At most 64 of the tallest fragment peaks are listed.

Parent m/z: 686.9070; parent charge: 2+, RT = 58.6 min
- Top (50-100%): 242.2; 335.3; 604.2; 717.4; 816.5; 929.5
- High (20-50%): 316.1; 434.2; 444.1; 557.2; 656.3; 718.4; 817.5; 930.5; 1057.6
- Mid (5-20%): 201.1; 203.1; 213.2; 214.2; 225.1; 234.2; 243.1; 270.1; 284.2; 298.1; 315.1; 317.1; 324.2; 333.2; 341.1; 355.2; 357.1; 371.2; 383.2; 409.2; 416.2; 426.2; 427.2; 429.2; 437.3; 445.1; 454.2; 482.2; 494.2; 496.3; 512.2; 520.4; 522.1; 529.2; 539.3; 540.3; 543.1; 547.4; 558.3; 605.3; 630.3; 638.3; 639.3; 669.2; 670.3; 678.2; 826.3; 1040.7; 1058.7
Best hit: SDLQLVLGLVTSK
P(correct): 99%
Other candidates: n/a
Mods: none | Intensity explained: 71% | Bonds covered: 10 of 12 | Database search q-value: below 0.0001 | Protein match: Uncharacterized protein YxjG (yxjG, P42318) | Location: 302-314 | Species: Bacillus subtilis | Precursor neutral mass: 1371.799 Da
Fragment matches:
234.2,y2+
335.3,y3+
434.2,y4+
547.4,y5+
604.2,y6+
717.4,y7+
816.5,y8+
409.2,y8++
929.5,y9+
1057.6,y10+
203.1,b2+
316.1,b3+
444.1,b4+
557.2,b5+
656.3,b6+
520.4,y10-H2O++
298.1,b3-H2O+
426.2,b4-H2O+
539.3,b5-H2O+
540.3,b5-NH3+
638.3,b6-H2O+
445.1,b4+ M+1
558.3,b5+ M+1
605.3,y6+ M+1
718.4,y7+ M+1
817.5,y8+ M+1
930.5,y9+ M+1
1058.7,y10+ M+1

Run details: The analysed material came from Bacillus subtilis subsp. subtilis NCIB 3610 = ATCC 6051 = DSM 10. Sample conditions: strain: NCIB 3610; material: pellicle biofilm cells; time: 28 h. Protease for the digest: trypsin. Frag. method: HCD. The fragment scans are low resolution (about ±0.5 m/z).